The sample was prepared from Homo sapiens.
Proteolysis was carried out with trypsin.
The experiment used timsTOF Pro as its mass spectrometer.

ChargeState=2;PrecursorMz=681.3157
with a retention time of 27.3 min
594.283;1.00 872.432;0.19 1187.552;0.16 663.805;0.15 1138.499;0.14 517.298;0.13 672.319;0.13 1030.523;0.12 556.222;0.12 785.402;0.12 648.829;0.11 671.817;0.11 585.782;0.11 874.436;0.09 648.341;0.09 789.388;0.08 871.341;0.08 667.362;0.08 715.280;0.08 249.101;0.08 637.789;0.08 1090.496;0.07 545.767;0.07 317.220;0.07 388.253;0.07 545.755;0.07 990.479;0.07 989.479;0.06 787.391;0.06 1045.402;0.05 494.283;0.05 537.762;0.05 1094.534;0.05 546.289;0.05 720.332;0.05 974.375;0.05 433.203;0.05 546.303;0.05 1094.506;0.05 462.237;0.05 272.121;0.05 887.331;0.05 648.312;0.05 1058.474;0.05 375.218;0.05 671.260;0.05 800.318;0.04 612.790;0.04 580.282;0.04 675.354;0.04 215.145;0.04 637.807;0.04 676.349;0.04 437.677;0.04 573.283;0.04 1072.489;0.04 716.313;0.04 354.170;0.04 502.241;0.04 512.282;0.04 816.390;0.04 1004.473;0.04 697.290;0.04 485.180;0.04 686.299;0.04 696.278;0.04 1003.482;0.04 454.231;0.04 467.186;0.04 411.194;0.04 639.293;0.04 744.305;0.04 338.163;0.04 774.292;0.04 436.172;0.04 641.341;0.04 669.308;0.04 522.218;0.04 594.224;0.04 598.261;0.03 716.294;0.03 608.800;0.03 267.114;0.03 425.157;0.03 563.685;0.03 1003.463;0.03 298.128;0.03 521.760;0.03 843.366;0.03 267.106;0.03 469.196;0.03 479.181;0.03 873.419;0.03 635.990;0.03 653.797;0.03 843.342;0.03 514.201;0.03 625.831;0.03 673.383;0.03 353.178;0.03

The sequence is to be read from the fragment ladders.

From precursor m/z 681.3157 and charge 2+, the neutral mass comes to 1360.617 Da.

Beginning at water plus a proton (19.018), read the y ions from the C-terminus:
y? 317.220: +298.202 = unidentified residues
y? 388.253: +71.033 = A
y? 517.298: +129.045 = E
y? 648.341: +131.043 = M
y? 785.402: +137.061 = H
y? 872.432: +87.030 = S
y? 1003.463: +131.031 = M
y? 1090.496: +87.033 = S
y? 1187.552: +97.056 = P
How far from the last y ion to MH+? 174.07 = perhaps S + S

From the N-terminus, the b series, with one proton (1.007) as its origin:
b? 272.121: +271.114 = a gap consistent with C(+71.04) + P, or D + R
b? 974.375: +702.254 = unidentified residues
b? 1045.402: +71.027 = A
End of the b ladder to MH+ - H2O: 298.21 = unidentified residues

What the steps support is [174.07]PSMSHMEA[298.202]; they leave the rest open.

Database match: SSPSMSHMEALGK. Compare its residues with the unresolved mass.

The gap of 174.07 is SS, calculated 174.064.
The gap of 298.202 is LGK, calculated 298.200.
The peptide's calculated mass is 1360.612 Da.

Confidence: 99%
Matched peaks: 594.28: y11++, 872.43: y8, 1187.55: y11, 517.30: y5, 672.32: precursor-H2O++, 785.40: y7, 648.34: y6, 637.79: y12++, 1090.50: y10, 317.22: y3, 388.25: y4, 545.76: y10++, 1045.40: b10, 974.38: b9, 272.12: b3, 671.26: internal PSMSHM, 1072.49: y10-H2O, 502.24: y9++, 1004.47: y9 iso1, 696.28: b7-H2O, 1003.46: y9, 514.20: b10-H2O++
Probably co-isolated: HEAM[Oxidation]ITDLEER/2 at m/z 680.32, with 433.20: y3, 485.18: b4, 546.29: y4, 598.26: b5